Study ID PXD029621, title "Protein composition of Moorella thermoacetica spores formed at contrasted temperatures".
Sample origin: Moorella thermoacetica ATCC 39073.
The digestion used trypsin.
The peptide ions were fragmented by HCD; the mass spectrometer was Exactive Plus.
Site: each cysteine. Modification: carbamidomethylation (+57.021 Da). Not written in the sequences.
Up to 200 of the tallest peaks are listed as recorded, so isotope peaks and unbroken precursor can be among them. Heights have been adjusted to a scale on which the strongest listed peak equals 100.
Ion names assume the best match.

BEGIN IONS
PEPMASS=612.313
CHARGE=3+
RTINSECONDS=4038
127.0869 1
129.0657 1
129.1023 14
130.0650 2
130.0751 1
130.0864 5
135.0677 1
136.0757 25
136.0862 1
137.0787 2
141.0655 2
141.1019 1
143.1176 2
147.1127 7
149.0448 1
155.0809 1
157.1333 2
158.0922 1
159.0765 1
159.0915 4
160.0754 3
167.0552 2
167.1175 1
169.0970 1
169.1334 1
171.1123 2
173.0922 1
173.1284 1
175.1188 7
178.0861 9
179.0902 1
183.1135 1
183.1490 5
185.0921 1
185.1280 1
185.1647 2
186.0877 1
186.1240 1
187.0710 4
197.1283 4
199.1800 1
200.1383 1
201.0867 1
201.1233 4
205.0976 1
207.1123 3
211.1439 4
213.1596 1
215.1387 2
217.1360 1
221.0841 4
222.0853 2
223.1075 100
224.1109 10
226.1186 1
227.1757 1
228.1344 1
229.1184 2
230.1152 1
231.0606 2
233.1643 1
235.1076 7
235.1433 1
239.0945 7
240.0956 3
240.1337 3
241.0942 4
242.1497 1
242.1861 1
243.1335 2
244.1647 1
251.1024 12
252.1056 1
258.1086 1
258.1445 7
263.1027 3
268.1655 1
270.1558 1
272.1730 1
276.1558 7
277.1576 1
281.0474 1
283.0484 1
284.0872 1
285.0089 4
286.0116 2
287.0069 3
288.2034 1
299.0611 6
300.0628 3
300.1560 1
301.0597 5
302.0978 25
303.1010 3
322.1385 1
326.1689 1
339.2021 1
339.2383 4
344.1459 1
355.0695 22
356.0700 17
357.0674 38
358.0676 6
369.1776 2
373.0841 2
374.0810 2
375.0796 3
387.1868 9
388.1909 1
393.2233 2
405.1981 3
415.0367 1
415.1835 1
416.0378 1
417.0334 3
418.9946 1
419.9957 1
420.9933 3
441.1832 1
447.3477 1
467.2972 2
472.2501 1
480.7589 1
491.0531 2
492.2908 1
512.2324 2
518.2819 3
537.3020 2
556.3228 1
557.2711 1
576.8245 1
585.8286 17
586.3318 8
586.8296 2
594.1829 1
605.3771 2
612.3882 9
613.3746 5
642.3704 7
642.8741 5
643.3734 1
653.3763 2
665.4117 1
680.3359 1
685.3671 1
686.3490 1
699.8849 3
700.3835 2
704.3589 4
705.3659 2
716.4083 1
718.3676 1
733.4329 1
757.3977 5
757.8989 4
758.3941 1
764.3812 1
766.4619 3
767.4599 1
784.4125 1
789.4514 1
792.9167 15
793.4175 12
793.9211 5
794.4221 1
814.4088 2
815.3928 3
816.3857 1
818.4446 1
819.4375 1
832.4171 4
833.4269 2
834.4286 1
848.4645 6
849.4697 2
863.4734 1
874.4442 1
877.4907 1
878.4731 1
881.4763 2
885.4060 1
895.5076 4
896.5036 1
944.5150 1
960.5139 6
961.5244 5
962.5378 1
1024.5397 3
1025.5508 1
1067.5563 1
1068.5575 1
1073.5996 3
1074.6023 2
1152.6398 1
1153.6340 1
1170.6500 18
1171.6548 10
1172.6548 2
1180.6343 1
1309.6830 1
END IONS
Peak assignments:
147.1127	y1 +K
276.1558	y2 +E
405.1981	y3 +E
518.2819	y4 +L
704.3589	y5 +W
832.4171	y6 +Q
960.5139	y7 +K
480.7589	y7(2+)
1073.5996	y8 +L
537.3020	y8(2+)
1170.6500	y9 +P
585.8286	y9(2+)
642.3704	y10(2+) +L
699.8849	y11(2+) +D
757.3977	y12(2+) +D
792.9167	y13(2+) +A
874.4442	y14(2+) +Y
251.1024	b2 +SY
322.1385	b3 +A
129.1023	y1-H2O
130.0864	y1-NH3
258.1445	y2-H2O
387.1868	y3-H2O
686.3490	y5-H2O
814.4088	y6-H2O
815.3928	y6-NH3
472.2501	y7-NH3(2+)
1152.6398	y9-H2O
1153.6340	y9-NH3
576.8245	y9-H2O(2+)
223.1075	a2
159.0765	internal AD-CO
183.1490	internal LP-CO
187.0710	internal AD
201.1233	internal DL-CO
207.1123	internal YA-CO
211.1439	internal LP
215.1387	internal LE-CO
229.1184	internal DL
231.0606	internal DD
235.1076	internal YA
242.1861	internal LK
243.1335	internal LE
302.0978	internal ADD
326.1689	internal DLP
339.2383	internal PLK
344.1459	internal DDL
415.1835	internal ADDL
467.2972	internal PLKQ
556.3228	internal LKQW
557.2711	internal QWLE
653.3763	internal PLKQW
766.4619	internal PLKQWL
136.0757	imm. Y
159.0915	imm. W
137.0787	imm. Y+i
224.1109	a2+i
252.1056	b2+i
277.1576	y2+i
303.1010	internal ADD+i
388.1909	y3-H2O+i
586.3318	y9(2+)+i
586.8296	y9(2+)+2i
642.8741	y10(2+)+i
643.3734	y10(2+)+2i
700.3835	y11(2+)+i
705.3659	y5+i
757.8989	y12(2+)+i
758.3941	y12(2+)+2i
767.4599	internal PLKQWL+i
793.4175	y13(2+)+i
793.9211	y13(2+)+2i
794.4221	y13(2+)+3i
833.4269	y6+i
834.4286	y6+2i
961.5244	y7+i
1074.6023	y8+i
1171.6548	y9+i
1172.6548	y9+2i
Call: SYADDLPLKQWLEEK, 99%
Molecular formula: C84H127N19O27; Monoisotopic mass: 1833.9149 Da; Bonds covered: 14 of 14